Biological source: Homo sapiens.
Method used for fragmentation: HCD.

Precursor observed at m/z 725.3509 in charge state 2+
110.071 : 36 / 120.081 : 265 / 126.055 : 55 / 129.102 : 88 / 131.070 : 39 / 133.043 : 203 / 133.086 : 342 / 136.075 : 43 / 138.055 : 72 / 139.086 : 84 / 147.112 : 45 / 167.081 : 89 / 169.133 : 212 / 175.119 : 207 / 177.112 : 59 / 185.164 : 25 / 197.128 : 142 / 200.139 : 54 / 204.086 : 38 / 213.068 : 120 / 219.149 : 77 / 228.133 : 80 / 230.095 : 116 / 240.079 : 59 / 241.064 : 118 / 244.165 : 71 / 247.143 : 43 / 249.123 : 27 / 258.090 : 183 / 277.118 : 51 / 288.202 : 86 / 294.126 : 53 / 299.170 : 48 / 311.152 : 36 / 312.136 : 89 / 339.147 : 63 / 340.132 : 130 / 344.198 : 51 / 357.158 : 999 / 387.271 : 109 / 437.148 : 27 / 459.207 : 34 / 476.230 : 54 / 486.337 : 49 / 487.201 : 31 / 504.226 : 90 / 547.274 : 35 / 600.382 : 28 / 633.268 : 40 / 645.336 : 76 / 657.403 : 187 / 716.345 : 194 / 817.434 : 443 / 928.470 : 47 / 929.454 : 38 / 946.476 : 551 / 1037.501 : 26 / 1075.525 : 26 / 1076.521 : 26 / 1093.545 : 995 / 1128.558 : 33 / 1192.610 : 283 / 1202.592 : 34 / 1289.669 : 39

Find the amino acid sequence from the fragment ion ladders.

Precursor at m/z 725.3509 and 2+, hence neutral mass 1448.687 Da.

y ladder from the C-terminus, baseline water + proton = 19.018:
y1 175.119: +156.101 = R
y2 288.202: +113.083 = L/I
y3 387.271: +99.069 = V
y4 486.337: +99.066 = V
y5 600.382: +114.045 = N
y6 657.403: +57.021 = G
y7 817.434: +160.031 = C(+57.02)
y8 946.476: +129.042 = E
y9 1093.545: +147.069 = F
y10 1192.610: +99.065 = V
y11 1289.669: +97.059 = P
What is left from the last y ion to MH+: 160.03 = C(+57.02)

b series from the N-terminal end, starting value H+ (1.007):
b2 258.090: +257.083 = possibly C(+57.02) + P, or E + Q
b3 357.158: +99.068 = V
b4 504.226: +147.068 = F
b5 633.268: +129.042 = E

The peptide C[Carbamidomethyl]PVFEC[Carbamidomethyl]GNVVLR is the match, with a theoretical mass of 1448.690 Da. Caveat: nothing in these steps tells L from I.

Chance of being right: 99%
Fragment matches:
175.119,y1 +R
288.202,y2 +L
387.271,y3 +V
486.337,y4 +V
600.382,y5 +N
657.403,y6 +G
817.434,y7 +C[Carbamidomethyl]
946.476,y8 +E
1093.545,y9 +F
547.274,y9++
1192.610,y10 +V
1289.669,y11 +P
645.336,y11++
258.090,b2 +C[Carbamidomethyl]P
357.158,b3 +V
504.226,b4 +F
633.268,b5 +E
928.470,y8-H2O
929.454,y8-NH3
1075.525,y9-H2O
1076.521,y9-NH3
240.079,b2-H2O
339.147,b3-H2O
133.043,a1
230.095,a2
476.230,a4
716.345,prec-H2O++
169.133,internal PV-CO
197.128,internal PV
219.149,internal VF-CO
247.143,internal VF
249.123,internal FE-CO
277.118,internal FE
344.198,internal PVF
437.148,internal FEC[Carbamidomethyl]
120.081,immonium F